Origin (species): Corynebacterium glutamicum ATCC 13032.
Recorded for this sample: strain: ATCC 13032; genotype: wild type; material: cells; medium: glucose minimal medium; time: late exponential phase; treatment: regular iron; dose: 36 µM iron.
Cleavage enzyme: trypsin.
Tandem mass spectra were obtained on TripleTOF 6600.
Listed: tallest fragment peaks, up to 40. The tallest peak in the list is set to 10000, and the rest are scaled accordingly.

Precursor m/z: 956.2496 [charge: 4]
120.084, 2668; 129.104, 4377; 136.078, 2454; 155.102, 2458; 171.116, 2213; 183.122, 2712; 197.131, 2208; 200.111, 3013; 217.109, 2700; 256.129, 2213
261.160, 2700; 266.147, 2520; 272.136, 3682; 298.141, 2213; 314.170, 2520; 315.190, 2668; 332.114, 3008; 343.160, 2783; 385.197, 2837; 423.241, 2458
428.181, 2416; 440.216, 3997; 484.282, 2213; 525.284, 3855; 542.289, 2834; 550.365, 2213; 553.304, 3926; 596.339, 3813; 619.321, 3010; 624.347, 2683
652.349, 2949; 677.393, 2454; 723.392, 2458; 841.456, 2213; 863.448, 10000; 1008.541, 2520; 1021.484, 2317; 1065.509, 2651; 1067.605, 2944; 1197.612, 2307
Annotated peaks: 129.104 [y1-H2O], 256.129 [GTP internal], 298.141 [EAP internal], 440.216 [PAVGD internal], 553.304 [b6], 596.339 [a7], 619.321 [y6], 624.347 [b7], 723.392 [b8], 863.448 [y8], 1008.541 [b11]
Peptide candidates:
1. LAAEAPAVGDLVIPTPESGTPAAVGFAQASGIPFGQGMVK [60%]